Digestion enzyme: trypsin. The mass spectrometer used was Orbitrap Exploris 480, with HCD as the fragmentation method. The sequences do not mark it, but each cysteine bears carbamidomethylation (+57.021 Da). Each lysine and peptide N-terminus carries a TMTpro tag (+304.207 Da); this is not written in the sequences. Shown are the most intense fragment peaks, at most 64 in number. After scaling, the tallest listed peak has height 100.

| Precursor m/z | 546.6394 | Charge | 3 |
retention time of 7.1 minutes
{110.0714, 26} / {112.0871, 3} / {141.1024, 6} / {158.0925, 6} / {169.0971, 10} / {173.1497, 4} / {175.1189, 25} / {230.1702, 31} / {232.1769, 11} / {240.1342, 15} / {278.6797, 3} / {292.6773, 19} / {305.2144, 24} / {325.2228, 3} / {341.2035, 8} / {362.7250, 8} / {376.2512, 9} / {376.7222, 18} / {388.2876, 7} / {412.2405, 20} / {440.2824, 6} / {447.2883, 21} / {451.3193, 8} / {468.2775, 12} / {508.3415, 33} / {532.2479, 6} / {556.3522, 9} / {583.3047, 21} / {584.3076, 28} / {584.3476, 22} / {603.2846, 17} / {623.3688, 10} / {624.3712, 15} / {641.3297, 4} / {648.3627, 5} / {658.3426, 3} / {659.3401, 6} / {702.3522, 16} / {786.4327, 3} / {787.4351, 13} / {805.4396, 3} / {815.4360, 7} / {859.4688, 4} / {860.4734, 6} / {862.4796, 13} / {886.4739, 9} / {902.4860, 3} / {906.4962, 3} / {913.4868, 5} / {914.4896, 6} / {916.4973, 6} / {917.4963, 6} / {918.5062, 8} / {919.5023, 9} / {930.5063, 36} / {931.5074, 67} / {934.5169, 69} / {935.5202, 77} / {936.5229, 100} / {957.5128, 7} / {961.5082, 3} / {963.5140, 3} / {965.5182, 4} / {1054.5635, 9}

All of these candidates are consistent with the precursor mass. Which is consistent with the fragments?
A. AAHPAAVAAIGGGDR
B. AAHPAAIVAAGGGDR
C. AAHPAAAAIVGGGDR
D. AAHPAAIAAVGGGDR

(B)
Totals of matched b and y ions: 12 for A, 15 for B, 12 for C and 13 for D.

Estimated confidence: 99%
Matched peaks: 175.1189 y_1 | 532.2479 y_6 | 603.2846 y_7 | 702.3522 y_8 | 815.4360 y_9 | 886.4739 y_10 | 957.5128 y_11 | 1054.5635 y_12 | 376.2512 b_1 | 447.2883 b_2 | 584.3476 b_3 | 292.6773 b_3^2 | 341.2035 b_4^2 | 376.7222 b_5^2 | 412.2405 b_6^2 | 158.0925 y_1-17 | 556.3522 a_3 | 240.1342 internal-PAA | 110.0714 H immonium | 112.0871 R-17 immonium | 305.2144 intact tag